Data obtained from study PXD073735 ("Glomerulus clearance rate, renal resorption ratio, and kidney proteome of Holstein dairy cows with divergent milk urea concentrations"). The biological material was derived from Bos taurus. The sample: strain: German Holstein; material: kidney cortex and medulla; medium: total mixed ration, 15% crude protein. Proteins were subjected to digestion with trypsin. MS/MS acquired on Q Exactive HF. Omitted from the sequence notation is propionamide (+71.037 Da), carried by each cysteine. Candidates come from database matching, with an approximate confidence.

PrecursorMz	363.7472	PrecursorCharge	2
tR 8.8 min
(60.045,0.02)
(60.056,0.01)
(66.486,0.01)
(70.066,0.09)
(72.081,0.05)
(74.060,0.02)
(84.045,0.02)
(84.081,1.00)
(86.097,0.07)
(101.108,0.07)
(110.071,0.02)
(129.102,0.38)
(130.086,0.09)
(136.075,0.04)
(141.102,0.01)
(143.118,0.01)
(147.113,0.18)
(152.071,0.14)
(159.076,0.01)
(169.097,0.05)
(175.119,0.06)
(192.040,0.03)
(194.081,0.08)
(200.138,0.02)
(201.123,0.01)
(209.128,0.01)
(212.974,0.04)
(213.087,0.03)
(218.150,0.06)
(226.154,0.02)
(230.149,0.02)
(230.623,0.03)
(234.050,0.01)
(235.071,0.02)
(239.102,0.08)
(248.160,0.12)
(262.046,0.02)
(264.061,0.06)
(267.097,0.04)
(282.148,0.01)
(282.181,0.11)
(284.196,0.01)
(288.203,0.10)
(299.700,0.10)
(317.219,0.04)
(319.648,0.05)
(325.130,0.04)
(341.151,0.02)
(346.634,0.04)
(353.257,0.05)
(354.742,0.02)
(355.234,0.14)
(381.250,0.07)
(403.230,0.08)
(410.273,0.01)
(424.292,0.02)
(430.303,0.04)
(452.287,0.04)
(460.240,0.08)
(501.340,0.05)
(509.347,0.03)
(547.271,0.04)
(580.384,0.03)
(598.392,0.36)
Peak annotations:
mz,ion
147.113,y1
218.150,y2
317.219,y3
430.303,y4
501.340,y5
598.392,y6
299.700,y6^2
226.154,b2
410.273,b4
509.347,b5
580.384,b6
129.102,y1-H2O
130.086,y1-NH3
200.138,y2-H2O
201.123,y2-NH3
209.128,b2-NH3
282.181,b6-NH3^2
101.108,a1
354.742,precursor-H2O^2
355.234,precursor-NH3^2
284.196,internal ALV
381.250,internal PALV
452.287,internal PALVA
70.066,imm P
72.081,imm V
84.081,imm K-NH3
86.097,imm L/I
Top candidate: KPALVAK
ID confidence: confident, 99%
Mass error: -0.2 ppm | Explained intensity: 67% | Bond coverage: 6 of 6 | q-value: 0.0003